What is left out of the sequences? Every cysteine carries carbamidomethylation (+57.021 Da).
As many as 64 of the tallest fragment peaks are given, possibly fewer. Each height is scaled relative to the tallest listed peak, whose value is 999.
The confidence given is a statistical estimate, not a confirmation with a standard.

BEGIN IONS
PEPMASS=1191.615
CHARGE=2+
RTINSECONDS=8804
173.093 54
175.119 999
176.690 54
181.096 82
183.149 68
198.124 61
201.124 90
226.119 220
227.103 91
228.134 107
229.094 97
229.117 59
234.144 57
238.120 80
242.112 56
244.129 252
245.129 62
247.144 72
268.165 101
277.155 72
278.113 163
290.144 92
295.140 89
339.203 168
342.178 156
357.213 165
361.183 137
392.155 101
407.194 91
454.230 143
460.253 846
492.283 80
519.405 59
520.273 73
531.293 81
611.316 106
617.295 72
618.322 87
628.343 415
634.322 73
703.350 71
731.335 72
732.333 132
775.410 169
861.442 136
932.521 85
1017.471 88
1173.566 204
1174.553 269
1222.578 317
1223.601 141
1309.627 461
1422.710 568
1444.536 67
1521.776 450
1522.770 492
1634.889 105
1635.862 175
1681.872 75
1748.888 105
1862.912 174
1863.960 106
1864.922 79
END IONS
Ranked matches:
#1 KDLYNNIVLSGGTTMFPGIADR: high
Elemental formula: C105H168N28O33S; Explained intensity: 70%; From protein: Actin (P53498); Protein positions: 293-314; Order taken from the database: K1-D2, G11-M15, G18-I19
Ions assigned: 175.12 y1; 201.12 LS internal; 226.12 b2-H2O; 227.10 b2-NH3; 228.13 NI internal; 229.09 NN internal; 229.12 DL internal; 244.13 b2; 245.13 FP internal; 268.17 PGI internal; 277.16 LY internal; 278.11 YN internal; 290.14 y2; 339.20 b3-H2O; 342.18 NNI internal; 357.21 b3; 361.18 y3; 392.16 YNN internal; 454.23 PGIAD internal; 492.28 a4; 520.27 b4; 531.29 y5; 611.32 y6-NH3; 617.30 b5-NH3; 628.34 y6; 634.32 b5; 703.35 y14-NH3^2+; 731.34 b6-NH3; 775.41 y7; 861.44 b7; 1222.58 y12; 1309.63 y13; 1422.71 y14; 1521.78 y15; 1522.77 y15 M+1; 1634.89 y16; 1748.89 y17; 1862.91 y18

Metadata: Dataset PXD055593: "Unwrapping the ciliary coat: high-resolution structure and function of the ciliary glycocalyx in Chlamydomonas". The sample analysed here came from Chlamydomonas reinhardtii. Sample conditions: strain: M32; genotype: wild type; material: isolated cilia. The digestion used trypsin. Spectra were acquired by HCD fragmentation; the instrument was Q Exactive HF.